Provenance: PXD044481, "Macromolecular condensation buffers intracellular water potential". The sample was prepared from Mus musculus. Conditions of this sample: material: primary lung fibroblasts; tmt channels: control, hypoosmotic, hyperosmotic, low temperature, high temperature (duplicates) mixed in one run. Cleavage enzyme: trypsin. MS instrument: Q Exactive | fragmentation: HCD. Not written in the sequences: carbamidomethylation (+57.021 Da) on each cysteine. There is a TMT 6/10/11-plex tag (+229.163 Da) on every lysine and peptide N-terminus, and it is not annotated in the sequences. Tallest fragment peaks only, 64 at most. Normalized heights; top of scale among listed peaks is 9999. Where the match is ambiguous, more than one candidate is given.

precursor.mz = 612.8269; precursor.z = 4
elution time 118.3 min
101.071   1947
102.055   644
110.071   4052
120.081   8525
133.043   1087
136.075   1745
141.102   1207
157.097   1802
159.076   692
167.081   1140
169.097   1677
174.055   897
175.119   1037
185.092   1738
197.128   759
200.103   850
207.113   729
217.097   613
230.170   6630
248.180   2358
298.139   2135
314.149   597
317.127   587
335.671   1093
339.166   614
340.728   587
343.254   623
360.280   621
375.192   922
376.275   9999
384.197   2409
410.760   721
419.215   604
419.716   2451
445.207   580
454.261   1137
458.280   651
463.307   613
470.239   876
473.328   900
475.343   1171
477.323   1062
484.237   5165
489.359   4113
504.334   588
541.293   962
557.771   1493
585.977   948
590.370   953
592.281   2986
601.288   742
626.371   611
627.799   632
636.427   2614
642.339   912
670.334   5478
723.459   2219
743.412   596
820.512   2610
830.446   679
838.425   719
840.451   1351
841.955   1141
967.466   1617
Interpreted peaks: 376.28: y1; 489.36: y2; 636.43: y3; 723.46: y4; 820.51: y5; 410.76: y5^2; 454.26: b2; 541.29: b3; 670.33: b4; 335.67: b4^2; 384.20: b5^2; 838.43: b6; 419.72: b6^2; 967.47: b7; 484.24: b7^2; 557.77: b8^2; 601.29: b9^2; 375.19: b5-H2O^2; 592.28: b9-H2O^2; 627.80: b10-H2O^2; 642.34: a4; 141.10: int PA-CO; 157.10: int PS-CO; 159.08: int SA; 167.08: int PS-H2O; 169.10: int PA; 185.09: int PS; 200.10: int AQ; 298.14: int EPA; 445.21: int PAEF; 101.07: immonium Q; 102.06: immonium E; 110.07: immonium H; 120.08: immonium F; 230.17: tag ion
Peptide matches:
1) SHSEPAEFSAQLDPSFIK | very high, 99%
Modified residues: only the fixed ones; Monoisotopic mass: 2447.2738 Da; Error: +1.9 ppm; Bond coverage: 13 of 17; Protein: 3-mercaptopyruvate sulfurtransferase (Mpst, Q99J99); Position in protein: 147-164